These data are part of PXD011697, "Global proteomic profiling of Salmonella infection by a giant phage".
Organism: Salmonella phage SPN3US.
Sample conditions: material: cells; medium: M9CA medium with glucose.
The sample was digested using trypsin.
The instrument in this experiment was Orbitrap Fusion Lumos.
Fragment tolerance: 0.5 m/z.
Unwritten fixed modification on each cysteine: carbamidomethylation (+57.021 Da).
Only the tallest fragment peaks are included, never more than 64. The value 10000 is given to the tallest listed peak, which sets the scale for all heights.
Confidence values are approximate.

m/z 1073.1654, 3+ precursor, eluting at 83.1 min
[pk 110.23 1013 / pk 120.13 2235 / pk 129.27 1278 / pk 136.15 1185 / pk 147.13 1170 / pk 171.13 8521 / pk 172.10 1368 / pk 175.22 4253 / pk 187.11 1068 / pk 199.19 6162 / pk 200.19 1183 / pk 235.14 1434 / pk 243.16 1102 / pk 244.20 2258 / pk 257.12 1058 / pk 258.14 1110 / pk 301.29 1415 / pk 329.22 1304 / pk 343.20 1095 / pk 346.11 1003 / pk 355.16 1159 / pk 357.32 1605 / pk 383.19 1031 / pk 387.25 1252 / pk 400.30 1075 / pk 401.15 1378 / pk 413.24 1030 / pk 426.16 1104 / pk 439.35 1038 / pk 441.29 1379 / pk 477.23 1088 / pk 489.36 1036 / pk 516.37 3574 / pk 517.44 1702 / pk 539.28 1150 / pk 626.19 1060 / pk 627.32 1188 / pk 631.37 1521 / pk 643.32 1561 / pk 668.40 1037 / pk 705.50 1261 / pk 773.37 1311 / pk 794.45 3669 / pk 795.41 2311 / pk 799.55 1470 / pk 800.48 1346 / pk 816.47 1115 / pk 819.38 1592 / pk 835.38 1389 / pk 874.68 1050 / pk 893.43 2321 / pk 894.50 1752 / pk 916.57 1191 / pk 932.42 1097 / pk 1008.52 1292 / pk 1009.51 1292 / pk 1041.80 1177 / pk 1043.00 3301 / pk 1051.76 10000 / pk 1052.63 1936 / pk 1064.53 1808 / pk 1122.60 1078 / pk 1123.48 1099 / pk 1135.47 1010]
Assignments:
110.23 immonium H
120.13 immonium F
136.15 immonium Y
171.13 a2
175.22 y1
199.19 b2
387.25 y3
516.37 y4
631.37 y5
794.45 y6
795.41 y6 M+1
835.38 b8
1008.52 y8
1122.60 y9
1123.48 y20(2+)
Sequence: VVFSSSN[Deamidated]IHYLQGGSDGTMNNDVYDELVR
Confidence: 65%
Other candidates: VVFSSSNIHYLQGGSDGTMNNDVYDELVR via the M+1 peak (prob. 10%)
Measured neutral mass: 3216.474 Da